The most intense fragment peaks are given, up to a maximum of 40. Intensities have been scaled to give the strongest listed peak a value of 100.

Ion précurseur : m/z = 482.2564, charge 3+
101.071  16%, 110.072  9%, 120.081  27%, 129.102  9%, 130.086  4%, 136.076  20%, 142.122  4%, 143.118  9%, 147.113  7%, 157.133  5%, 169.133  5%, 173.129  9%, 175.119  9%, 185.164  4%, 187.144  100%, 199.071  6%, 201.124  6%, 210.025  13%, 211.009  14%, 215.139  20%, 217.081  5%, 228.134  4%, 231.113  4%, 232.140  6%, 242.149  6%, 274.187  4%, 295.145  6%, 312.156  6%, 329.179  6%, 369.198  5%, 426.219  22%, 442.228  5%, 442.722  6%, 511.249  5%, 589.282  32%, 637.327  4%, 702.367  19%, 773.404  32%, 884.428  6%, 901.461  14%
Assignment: TLESLQALYGHGR
Assignment confidence: almost certain
Mods: none; Formula: C63H101N19O20; Error: +0.2 ppm; Bonds covered: 9 of 12; Order not fixed by the main ion series: T1-L2, E3-L5
Fragment ions:
101.071	imm Q
110.072	imm H
136.076	imm Y
173.129	internal-SL-CO
175.119	y(1)
187.144	a(2)
199.071	internal-ES-H2O
201.124	internal-SL
215.139	b(2)
217.081	internal-ES
232.140	y(2)
242.149	internal-LQ
295.145	y(5)^2+
329.179	internal-SLQ
369.198	y(3)
426.219	y(4)
442.722	y(8)-NH3^2+
589.282	y(5)
702.367	y(6)
773.404	y(7)
884.428	y(8)-NH3
901.461	y(8)

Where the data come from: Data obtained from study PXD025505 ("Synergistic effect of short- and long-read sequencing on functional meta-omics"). Proteins co-extracted from frozen feces (Qiagen AllPrep, APP buffer precipitation); 1 µg run into one SDS gel band, in-gel reduction, alkylation and trypsin digestion; nanoLC-MS/MS with a 120 min gradient on a Q Exactive HF, data-dependent top-10. Recorded for this sample: organism: human gut metagenome; material: feces; clinical group: healthy; extract: protein fraction from sequential DNA/RNA/protein extraction, in-gel tryptic digest. Protein cleavage by trypsin. The spectra were recorded on Q Exactive HF.